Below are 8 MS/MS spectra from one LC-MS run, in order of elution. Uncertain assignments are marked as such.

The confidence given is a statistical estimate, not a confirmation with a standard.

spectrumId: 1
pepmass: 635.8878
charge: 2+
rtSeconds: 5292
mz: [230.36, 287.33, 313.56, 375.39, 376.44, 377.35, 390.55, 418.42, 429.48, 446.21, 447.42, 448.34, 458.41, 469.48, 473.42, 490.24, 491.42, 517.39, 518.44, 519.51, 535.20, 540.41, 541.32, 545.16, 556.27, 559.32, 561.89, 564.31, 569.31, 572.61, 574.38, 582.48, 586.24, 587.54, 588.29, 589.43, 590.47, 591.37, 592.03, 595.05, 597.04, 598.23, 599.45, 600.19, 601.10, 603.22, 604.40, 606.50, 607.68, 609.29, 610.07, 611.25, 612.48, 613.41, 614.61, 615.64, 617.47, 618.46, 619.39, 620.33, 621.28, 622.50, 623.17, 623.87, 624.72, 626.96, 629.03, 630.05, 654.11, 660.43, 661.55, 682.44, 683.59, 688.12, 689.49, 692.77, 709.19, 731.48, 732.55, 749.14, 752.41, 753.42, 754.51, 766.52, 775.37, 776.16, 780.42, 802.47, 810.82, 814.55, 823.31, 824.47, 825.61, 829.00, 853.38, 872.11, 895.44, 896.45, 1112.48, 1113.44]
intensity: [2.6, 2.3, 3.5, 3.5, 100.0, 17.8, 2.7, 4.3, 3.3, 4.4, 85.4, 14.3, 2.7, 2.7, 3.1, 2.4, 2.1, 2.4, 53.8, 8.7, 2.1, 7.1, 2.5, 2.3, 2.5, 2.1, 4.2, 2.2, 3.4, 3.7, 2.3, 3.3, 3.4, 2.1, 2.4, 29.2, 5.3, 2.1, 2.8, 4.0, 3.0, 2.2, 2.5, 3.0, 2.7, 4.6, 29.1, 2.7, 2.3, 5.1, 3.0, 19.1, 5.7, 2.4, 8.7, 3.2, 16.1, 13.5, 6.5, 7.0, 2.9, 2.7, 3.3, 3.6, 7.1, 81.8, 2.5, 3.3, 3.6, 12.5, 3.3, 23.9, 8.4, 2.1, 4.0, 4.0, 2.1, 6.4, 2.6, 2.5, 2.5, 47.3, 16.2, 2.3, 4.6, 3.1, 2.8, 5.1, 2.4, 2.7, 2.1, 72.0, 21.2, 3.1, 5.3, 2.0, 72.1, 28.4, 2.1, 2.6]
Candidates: {"AAIAAAAAAAAAK[TMT6plex]": "99%"}
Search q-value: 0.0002
Explained peaks:
376.44 → y1
447.42 → y2
518.44 → y3
589.43 → y4
660.43 → y5
731.48 → y6
802.47 → y7
540.41 → b7
611.25 → b8
682.44 → b9
753.42 → b10
824.47 → b11
895.44 → b12
626.96 → parent-H2O++
377.35 → y1 isotope
448.34 → y2 isotope
519.51 → y3 isotope
541.32 → b7 isotope
590.47 → y4 isotope
661.55 → y5 isotope
683.59 → b9 isotope
732.55 → y6 isotope
754.51 → b10 isotope
825.61 → b11 isotope
896.45 → b12 isotope

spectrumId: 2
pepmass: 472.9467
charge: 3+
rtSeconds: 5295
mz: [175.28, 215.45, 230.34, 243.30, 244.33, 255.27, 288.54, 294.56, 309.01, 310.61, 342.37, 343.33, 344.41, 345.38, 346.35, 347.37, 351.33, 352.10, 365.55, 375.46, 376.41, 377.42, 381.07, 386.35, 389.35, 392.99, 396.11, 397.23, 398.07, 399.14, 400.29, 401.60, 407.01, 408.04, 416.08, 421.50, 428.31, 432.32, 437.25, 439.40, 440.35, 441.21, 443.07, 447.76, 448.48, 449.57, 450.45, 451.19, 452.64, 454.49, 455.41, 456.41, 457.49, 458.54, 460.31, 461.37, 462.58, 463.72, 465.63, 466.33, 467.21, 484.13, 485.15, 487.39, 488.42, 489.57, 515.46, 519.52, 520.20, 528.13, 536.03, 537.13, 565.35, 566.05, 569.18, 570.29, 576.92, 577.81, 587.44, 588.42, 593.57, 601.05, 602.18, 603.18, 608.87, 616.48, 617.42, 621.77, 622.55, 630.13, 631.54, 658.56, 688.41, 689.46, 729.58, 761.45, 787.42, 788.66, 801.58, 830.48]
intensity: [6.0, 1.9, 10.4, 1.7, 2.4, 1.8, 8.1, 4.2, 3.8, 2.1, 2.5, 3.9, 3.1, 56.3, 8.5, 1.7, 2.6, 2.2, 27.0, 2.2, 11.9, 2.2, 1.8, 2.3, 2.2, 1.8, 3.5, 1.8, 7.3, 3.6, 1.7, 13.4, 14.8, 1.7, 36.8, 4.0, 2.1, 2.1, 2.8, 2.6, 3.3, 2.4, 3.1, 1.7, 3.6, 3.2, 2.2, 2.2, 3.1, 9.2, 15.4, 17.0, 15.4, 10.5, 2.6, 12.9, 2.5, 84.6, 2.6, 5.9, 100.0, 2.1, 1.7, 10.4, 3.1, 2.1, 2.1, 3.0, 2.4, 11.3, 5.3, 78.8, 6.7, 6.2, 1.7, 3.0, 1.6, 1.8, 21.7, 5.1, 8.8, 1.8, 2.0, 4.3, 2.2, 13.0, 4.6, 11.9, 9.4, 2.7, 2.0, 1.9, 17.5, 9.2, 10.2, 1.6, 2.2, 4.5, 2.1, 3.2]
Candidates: {"K[TMT6plex]EELTLEGIR": "70%", "another sequence or form": "30%"}
Explained peaks:
175.28 → y1
345.38 → y3
587.44 → y5
688.41 → y6
801.58 → y7
401.60 → y7++
487.39 → b2
616.48 → b3
729.58 → b4
365.55 → b4++
830.48 → b5
416.08 → b5++
537.13 → b7++
456.41 → y4-H2O
407.01 → b5-H2O++
528.13 → b7-H2O++
467.21 → parent-H2O+++
488.42 → b2 isotope
617.42 → b3 isotope
689.46 → y6 isotope

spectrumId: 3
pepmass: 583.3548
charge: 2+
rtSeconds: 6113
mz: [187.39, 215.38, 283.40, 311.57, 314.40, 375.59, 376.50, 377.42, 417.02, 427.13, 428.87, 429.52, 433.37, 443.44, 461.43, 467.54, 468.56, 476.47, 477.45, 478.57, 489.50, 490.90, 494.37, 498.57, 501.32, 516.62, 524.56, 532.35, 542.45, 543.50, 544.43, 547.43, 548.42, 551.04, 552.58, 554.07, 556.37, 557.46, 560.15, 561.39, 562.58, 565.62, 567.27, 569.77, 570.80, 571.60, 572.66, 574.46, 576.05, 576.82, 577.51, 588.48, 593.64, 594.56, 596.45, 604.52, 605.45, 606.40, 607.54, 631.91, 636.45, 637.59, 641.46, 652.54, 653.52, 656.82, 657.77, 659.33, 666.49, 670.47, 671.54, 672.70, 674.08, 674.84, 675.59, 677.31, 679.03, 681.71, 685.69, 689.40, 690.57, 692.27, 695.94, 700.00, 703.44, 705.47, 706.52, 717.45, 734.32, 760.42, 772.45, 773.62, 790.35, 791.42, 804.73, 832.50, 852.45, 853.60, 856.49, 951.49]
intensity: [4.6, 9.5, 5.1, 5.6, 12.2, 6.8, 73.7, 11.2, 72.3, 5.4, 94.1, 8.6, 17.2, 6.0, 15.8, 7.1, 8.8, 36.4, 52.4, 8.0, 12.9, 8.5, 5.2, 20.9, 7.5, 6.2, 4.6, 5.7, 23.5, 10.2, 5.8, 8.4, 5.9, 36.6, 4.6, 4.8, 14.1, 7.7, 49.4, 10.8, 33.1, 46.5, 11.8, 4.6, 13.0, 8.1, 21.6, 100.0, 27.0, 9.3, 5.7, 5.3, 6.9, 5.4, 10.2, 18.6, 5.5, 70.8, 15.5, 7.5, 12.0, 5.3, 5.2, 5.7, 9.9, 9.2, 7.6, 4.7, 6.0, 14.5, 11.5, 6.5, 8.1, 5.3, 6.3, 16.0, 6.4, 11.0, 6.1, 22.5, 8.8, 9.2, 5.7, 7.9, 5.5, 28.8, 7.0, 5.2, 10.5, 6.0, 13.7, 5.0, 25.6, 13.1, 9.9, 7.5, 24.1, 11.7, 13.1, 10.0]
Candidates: {"TIVFVETK[TMT6plex]": "50%", "TLVFVETK[TMT6plex]": "50%"}
I/L variants: identical fragment masses.
Explained peaks for the leading candidate:
376.50 → y1
477.45 → y2
606.40 → y3
705.47 → y4
852.45 → y5
951.49 → y6
476.47 → y6++
314.40 → b3
461.43 → b4
560.15 → b5
689.40 → b6
790.35 → b7
588.48 → y3-H2O
443.44 → b4-H2O
542.45 → b5-H2O
772.45 → b7-H2O
574.46 → parent-H2O++
377.42 → y1 isotope
478.57 → y2 isotope
543.50 → b5-H2O isotope
607.54 → y3 isotope
690.57 → b6 isotope
706.52 → y4 isotope
773.62 → b7-H2O isotope
791.42 → b7 isotope
853.60 → y5 isotope

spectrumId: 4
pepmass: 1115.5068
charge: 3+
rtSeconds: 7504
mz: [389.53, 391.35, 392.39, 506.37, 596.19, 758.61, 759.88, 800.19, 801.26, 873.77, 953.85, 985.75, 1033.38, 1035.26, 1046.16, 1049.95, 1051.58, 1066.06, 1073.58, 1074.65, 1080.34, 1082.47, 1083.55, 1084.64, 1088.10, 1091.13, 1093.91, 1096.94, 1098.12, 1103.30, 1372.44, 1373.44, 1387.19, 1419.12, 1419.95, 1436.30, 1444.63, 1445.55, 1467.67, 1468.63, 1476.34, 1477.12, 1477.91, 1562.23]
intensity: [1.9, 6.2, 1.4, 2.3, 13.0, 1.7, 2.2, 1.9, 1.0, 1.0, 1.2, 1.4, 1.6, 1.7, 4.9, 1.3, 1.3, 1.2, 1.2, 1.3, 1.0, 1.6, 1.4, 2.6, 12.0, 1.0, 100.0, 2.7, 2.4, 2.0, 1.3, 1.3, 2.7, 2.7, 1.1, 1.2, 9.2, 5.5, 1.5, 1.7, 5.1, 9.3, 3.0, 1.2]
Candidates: {"[TMT6plex]-TNTNVNC[Carbamidomethyl]PIEC[Carbamidomethyl]FM[Oxidation]PLDVQADRDDSRE selected as M+3": "85%", "another sequence or form": "15%"}
Explained peaks:
391.35 → y3
506.37 → y4
596.19 → y10++
1419.12 → b22++
1476.34 → b23++
392.39 → y3 isotope

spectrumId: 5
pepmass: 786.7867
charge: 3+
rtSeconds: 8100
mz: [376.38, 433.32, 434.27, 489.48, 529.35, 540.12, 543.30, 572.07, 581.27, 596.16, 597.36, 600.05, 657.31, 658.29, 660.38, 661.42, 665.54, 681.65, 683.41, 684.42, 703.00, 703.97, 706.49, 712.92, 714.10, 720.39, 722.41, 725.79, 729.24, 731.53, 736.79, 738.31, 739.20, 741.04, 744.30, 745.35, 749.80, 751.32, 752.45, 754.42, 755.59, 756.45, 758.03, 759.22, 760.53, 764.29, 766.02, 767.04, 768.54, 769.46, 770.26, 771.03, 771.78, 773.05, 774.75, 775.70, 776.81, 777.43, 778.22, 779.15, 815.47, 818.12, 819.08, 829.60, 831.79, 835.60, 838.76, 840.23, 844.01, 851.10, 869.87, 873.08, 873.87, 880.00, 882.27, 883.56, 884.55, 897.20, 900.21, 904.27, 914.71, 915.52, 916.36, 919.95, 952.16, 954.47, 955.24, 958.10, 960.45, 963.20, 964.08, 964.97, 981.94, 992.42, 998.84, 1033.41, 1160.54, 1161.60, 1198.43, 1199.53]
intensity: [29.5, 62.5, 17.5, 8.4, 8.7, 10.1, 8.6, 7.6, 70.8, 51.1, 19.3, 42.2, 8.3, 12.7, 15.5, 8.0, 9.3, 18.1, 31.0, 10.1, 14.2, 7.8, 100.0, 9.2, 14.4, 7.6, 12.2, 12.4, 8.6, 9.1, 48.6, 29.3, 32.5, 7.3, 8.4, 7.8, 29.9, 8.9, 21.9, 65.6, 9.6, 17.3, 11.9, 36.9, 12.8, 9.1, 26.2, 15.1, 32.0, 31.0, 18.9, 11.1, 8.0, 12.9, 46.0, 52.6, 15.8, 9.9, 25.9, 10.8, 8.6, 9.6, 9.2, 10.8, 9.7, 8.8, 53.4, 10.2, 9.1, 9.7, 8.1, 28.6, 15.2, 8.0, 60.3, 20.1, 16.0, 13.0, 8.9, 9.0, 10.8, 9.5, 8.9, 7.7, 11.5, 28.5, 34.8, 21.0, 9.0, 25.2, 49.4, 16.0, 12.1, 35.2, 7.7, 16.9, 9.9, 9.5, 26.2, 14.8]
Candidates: {"K[TMT6plex]VLEGLQYPFAVTSYGK[TMT6plex]": "90%"}
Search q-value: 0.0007
Explained peaks:
376.38 → y1
433.32 → y2
596.16 → y3
683.41 → y4
883.56 → y6
954.47 → y7
600.05 → y9++
756.45 → b5
1160.54 → b8
581.27 → b8++
703.00 → b10++
838.76 → b13++
882.27 → b14++
992.42 → b16++
572.07 → b8-H2O++
738.31 → b11++ or b5-H2O
434.27 → y2 isotope
597.36 → y3 isotope
684.42 → y4 isotope

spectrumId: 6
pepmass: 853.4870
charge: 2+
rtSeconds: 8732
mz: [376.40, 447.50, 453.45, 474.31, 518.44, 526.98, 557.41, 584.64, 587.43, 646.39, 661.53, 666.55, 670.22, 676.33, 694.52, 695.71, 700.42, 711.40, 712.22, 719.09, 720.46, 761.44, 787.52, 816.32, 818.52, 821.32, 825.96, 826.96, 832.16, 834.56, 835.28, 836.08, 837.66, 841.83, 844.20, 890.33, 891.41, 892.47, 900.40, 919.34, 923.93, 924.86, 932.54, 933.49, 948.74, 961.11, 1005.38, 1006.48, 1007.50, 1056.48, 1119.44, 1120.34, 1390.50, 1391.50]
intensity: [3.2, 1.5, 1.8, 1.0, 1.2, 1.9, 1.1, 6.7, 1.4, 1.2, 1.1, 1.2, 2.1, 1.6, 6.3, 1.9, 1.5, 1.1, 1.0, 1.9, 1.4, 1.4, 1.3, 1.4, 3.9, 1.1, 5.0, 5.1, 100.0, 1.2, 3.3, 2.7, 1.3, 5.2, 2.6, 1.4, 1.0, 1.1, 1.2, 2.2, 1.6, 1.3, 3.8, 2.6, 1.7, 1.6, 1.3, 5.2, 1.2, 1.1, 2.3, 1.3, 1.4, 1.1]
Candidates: {"LGVLGFLSTGDQAAK[TMT6plex]": "90%"}
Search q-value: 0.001
Explained peaks:
376.40 → y1
818.52 → y6
919.34 → y7
1006.48 → y8
1119.44 → y9
1007.50 → y8 isotope
1120.34 → y9 isotope

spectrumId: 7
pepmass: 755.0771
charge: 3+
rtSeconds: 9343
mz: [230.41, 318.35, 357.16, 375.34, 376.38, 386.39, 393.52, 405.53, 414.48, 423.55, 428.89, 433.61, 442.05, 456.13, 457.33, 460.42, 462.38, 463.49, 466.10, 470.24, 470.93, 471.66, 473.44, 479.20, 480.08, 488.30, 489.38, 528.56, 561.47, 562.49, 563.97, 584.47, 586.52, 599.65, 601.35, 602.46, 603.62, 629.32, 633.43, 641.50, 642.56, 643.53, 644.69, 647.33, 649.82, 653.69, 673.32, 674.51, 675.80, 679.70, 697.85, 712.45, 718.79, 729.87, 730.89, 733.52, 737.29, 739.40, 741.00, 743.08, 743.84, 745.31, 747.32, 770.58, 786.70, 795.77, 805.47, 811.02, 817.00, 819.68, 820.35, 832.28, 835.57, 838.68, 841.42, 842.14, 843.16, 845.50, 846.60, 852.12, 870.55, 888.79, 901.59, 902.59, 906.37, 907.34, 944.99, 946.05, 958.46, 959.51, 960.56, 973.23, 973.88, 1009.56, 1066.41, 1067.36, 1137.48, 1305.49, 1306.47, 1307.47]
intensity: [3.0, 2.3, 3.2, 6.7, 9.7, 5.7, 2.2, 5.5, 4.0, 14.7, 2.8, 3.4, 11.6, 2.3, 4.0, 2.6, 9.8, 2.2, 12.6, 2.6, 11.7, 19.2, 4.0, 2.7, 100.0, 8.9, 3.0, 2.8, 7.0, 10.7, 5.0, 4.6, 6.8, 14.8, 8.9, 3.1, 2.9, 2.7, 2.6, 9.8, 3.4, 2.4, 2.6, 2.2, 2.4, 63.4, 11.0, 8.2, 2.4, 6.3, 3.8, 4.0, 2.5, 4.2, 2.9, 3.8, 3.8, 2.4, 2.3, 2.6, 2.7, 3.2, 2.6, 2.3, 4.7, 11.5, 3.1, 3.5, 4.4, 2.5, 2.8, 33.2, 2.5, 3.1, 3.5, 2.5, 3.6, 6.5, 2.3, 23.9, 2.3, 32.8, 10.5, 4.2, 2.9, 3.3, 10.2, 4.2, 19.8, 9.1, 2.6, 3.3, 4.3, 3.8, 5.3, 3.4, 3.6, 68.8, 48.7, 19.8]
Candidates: {"DMAGLLK[TMT6plex]PAAC[Carbamidomethyl]TMLVSSLR": "99%"}
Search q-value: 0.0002
Explained peaks:
462.38 → y4
805.47 → y7
906.37 → y8
1137.48 → y10
1305.49 → y12
653.69 → y12++
832.28 → y13++
888.79 → y14++
673.32 → y17+++
488.30 → b5
601.35 → b6
958.46 → b7
480.08 → b7++
599.65 → b10++
795.77 → b13++
852.12 → b14++
901.59 → b15++
944.99 → b16++ or y15++
463.49 → y4 isotope
489.38 → b5 isotope
602.46 → b6 isotope
959.51 → b7 isotope
1306.47 → y12 isotope

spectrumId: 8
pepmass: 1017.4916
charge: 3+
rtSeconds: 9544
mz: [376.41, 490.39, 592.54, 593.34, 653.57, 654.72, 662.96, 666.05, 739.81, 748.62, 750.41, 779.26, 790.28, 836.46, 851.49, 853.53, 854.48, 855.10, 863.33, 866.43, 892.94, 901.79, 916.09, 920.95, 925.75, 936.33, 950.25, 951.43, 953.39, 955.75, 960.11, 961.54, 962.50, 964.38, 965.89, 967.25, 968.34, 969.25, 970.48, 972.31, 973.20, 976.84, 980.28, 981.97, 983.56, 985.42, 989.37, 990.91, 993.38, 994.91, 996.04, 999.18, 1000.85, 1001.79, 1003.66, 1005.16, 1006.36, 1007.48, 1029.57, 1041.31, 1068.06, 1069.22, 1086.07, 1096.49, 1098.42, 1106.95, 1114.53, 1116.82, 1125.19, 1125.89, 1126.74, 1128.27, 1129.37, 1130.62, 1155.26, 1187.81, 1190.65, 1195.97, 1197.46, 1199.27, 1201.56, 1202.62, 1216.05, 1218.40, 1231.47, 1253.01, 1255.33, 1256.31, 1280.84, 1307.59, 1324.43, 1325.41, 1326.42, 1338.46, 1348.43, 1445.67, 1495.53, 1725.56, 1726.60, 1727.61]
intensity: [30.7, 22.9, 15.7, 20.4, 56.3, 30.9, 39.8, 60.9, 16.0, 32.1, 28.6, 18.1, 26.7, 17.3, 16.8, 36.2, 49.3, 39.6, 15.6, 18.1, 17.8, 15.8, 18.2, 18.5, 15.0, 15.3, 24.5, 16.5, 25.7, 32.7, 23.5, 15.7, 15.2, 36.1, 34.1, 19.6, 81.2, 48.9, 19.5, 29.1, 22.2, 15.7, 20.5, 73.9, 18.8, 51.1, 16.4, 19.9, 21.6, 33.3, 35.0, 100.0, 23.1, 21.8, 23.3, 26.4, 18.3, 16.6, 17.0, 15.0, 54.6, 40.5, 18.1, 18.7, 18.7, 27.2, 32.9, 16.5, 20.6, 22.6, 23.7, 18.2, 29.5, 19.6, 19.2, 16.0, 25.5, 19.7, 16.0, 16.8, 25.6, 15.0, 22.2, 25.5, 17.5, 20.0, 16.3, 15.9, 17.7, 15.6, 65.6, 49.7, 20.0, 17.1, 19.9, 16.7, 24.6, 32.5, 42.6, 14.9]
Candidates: {"[TMT6plex]-YETNVDYSFFTEPVSC[Carbamidomethyl]EVYNK[TMT6plex] selected as M+1": "99%"}
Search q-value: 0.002
Explained peaks:
376.41 → y1
490.39 → y2
653.57 → y3
1041.31 → y6
1324.43 → y9
662.96 → y9++
851.49 → y12++
968.34 → y14++
836.46 → b5
1114.53 → b7
1201.56 → b8
1348.43 → b9
1495.53 → b10
748.62 → b10++
1725.56 → b12
961.54 → b14++
1005.16 → b15++
1199.27 → b18++
1280.84 → b19++
1307.59 → y9-NH3
1096.49 → b7-H2O
854.48 → b12-H2O++
996.04 → b15-H2O++
863.33 → b12++ or y5-H2O
654.72 → y3 isotope
1202.62 → b8 isotope
1325.41 → y9 isotope
1726.60 → b12 isotope

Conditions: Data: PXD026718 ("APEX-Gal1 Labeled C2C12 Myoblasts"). The biological material was derived from Mus musculus. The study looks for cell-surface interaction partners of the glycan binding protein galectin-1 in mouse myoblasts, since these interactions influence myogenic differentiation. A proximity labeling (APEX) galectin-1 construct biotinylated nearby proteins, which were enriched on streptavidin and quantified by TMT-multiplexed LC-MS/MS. Recorded for this sample: strain: C2C12; material: myoblast cells; treatment: APEX-galectin-1 proximity labeling; extract: streptavidin enrichment of biotinylated proteins. Enzyme: trypsin. These are CID spectra acquired on Orbitrap Fusion. Fragment tolerance: 0.5 m/z.